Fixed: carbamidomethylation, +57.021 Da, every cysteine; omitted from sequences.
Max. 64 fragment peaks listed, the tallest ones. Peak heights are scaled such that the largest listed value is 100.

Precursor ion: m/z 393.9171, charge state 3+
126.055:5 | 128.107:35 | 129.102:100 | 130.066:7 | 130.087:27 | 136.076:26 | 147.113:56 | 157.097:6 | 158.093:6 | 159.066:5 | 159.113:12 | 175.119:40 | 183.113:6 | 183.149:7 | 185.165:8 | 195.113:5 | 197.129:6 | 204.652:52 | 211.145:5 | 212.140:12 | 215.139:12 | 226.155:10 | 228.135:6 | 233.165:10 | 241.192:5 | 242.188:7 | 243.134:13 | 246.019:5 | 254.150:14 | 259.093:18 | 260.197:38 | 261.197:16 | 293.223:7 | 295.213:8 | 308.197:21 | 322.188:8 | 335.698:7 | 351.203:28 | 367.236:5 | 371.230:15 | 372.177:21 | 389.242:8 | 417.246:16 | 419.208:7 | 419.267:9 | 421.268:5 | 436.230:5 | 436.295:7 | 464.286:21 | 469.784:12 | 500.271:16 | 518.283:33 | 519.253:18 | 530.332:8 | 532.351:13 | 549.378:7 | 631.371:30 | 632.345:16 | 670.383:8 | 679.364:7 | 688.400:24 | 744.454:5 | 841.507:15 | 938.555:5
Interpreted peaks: y1 +K at 147.113 | y2 +I at 260.197 | y3 +E at 389.242 | y4 +E at 518.283 | y5 +I at 631.371 | y6 +L at 744.454 | y7 +P at 841.507 | y8 +P at 938.555 | y8++ at 469.784 | b2 +IK at 242.188 | b4 +PP at 436.295 | b5 +L at 549.378 | y1-H2O at 129.102 | y1-NH3 at 130.087 | y3-H2O at 371.230 | y4-H2O at 500.271 | b4-NH3 at 419.267 | b5-NH3 at 532.351 | internal PPL at 308.197 | internal IEE at 372.177
First choice: IKPPLIEEIK
Conf.: very high, 99%
Modified residues: none | Chemical formula: C56H98N12O15 | Monoisotopic mass: 1178.7275 Da | Mass error: +1.7 ppm | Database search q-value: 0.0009 | From protein: PIH1 domain-containing protein 1 (A0A8R2AN44) | Taxon: Bombyx mori | Order not shown by the fragments: I1-K2

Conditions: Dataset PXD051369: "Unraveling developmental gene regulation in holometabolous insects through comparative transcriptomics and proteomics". Sample species: Bombyx mori. Recorded for this sample: material: whole animal; time: egg, freshly laid (white); stage: egg. Digested with trypsin. These are HCD spectra acquired on Orbitrap Exploris 480.